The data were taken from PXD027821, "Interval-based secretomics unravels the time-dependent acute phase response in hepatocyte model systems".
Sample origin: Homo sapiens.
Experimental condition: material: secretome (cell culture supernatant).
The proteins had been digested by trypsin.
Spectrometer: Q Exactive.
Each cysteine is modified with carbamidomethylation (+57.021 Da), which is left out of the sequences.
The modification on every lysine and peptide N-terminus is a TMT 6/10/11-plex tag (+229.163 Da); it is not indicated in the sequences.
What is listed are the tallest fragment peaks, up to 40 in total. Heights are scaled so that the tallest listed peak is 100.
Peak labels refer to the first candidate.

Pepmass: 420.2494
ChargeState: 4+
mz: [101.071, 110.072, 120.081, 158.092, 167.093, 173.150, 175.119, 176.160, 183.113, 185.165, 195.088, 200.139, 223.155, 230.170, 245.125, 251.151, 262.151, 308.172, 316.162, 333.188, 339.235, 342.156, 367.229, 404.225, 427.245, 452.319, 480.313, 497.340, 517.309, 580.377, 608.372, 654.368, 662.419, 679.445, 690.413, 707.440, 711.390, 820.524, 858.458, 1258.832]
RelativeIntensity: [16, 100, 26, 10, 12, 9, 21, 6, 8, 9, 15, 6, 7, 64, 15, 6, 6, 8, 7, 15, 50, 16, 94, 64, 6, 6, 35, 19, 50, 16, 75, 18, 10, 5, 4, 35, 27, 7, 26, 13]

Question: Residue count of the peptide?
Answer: 13 residues long.

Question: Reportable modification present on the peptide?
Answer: Modifications to report: none.

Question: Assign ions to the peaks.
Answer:
* 175.119 = y1+
* 262.151 = y2+
* 333.188 = y3+
* 404.225 = y4+
* 517.309 = y5+
* 654.368 = y6+
* 711.390 = y7+
* 858.458 = y8+
* 367.229 = b1+
* 480.313 = b2+
* 608.372 = b3+
* 707.440 = b4+
* 820.524 = b5+
* 158.092 = y1-NH3+
* 245.125 = y2-NH3+
* 316.162 = y3-NH3+
* 690.413 = b4-NH3+
* 339.235 = a1+
* 452.319 = a2+
* 580.377 = a3+
* 679.445 = a4+
* 167.093 = internal GH-CO
* 195.088 = internal GH
* 223.155 = internal HL-CO
* 251.151 = internal HL
* 308.172 = internal GHL
* 342.156 = internal FGH
* 101.071 = immonium Q
* 110.072 = immonium H
* 120.081 = immonium F
* 230.170 = whole tag

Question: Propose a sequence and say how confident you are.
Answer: HLQVIFGHLAASR
Probability: 99%

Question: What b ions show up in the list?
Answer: b1, b2, b3, b4 and b5.

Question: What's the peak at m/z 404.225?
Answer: m/z 404.225 is labelled y4+, which refers to the last 4 residues (AASR), charge 1+.